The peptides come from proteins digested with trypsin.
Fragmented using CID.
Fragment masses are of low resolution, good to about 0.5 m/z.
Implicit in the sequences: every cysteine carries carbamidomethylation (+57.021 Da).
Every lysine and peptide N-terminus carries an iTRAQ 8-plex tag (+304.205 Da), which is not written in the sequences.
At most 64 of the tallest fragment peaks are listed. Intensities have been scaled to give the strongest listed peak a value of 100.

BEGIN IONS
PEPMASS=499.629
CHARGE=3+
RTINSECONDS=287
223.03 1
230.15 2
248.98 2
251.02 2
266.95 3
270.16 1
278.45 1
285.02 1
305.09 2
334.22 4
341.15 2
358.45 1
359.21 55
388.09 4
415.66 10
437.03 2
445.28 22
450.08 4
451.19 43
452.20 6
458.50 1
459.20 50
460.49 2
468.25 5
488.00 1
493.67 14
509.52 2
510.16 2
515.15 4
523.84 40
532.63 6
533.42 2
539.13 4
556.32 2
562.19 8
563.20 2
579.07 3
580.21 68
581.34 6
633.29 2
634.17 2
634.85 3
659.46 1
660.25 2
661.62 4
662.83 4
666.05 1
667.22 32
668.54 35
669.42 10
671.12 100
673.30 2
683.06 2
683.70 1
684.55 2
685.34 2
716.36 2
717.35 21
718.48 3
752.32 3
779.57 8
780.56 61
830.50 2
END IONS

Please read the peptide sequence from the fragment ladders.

The precursor at m/z 499.629 with charge 3+ has a neutral mass of 1495.865 Da.

The y series is read from the C-terminus and starts from water plus a proton (19.018):
y1 451.19: +432.17 = K(+304.21)
y2 580.21: +129.02 = E
y3 717.35: +137.14 = H
How far from the last y ion to MH+? 779.52 = unidentified residues

Beginning at a proton (1.007), read the b ions from the N-terminus:
b1 468.25: +467.24 = Y with the terminal +304.21
b2 539.13: +70.88 = A
b3 667.22: +128.09 = Q

The complement of y 717.35 lies 113.31 from b 667.22: L/I

Peptide match YAQIHEK; calc. mass 1495.861 Da. The mass differences alone cannot distinguish L from I.

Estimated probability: 0.99
Annotated peaks: y1 451.19, y2 580.21, y3 717.35, y3++ 359.21, y4++ 415.66, b1 468.25, b2 539.13, b3 667.22, b5++ 459.20, b6++ 523.84, y2-H2O 562.19, parent-H2O+++ 493.67, y1 13C 452.20, y2-H2O 13C 563.20, y2 13C 581.34, y3 13C 718.48